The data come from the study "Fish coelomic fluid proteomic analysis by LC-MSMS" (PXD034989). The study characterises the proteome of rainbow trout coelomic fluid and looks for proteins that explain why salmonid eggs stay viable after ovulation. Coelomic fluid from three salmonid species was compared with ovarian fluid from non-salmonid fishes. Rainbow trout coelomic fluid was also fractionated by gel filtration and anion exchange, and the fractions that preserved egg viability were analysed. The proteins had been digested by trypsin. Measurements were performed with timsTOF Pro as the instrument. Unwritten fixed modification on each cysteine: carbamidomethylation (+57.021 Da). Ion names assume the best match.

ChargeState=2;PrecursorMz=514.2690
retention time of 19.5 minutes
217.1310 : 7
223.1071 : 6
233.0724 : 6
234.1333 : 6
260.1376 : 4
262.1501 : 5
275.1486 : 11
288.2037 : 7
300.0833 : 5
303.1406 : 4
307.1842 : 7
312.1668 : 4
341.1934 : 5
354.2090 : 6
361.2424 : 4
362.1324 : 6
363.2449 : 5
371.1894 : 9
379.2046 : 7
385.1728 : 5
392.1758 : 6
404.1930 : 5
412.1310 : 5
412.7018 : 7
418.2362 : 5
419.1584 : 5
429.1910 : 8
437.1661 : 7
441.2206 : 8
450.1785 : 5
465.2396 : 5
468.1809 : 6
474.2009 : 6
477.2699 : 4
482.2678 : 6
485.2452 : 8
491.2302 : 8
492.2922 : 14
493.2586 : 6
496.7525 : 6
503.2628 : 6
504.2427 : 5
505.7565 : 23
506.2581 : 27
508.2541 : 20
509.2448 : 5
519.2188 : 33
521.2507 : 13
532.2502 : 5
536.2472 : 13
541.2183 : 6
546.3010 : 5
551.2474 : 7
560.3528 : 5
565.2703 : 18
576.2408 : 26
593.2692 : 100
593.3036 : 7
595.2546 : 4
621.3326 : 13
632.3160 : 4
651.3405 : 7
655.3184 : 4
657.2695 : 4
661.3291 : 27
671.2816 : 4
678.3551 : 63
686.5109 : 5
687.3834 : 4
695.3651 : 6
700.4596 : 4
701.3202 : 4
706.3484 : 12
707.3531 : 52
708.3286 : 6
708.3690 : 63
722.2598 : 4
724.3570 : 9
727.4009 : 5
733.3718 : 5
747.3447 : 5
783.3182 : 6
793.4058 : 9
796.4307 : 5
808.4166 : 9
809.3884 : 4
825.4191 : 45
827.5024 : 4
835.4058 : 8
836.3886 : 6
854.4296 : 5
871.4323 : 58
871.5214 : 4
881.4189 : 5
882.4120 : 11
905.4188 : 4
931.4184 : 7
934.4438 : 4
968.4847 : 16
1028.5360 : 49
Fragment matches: internal YSEG at 437.17, y4 at 492.29, precursor-NH3²⁺ at 505.76, precursor-NH3²⁺ iso1 at 506.26, a4 at 508.25, b4-NH3 at 519.22, b4 at 536.25, a5 at 565.27, b5-NH3 at 576.24, b5 at 593.27, y5 at 621.33, a6 at 678.36, b6 at 706.35, y6 at 708.37, b7-H2O at 835.41, b7-NH3 at 836.39, y7 at 871.43
Suggested sequence: RYSEGIFR 99%
PTMs: none
Elemental formula: C46H70N14O13
Theoretical neutral mass: 1026.5247 Da
Error: -1.2 ppm
Cleavages seen: 6 of 7
Protein: Ribosyldihydronicotinamide dehydrogenase [quinone] (LOC122146119, A0A9Q9YG40)
Location: 135-142
Stretches of unproven order: F7-R8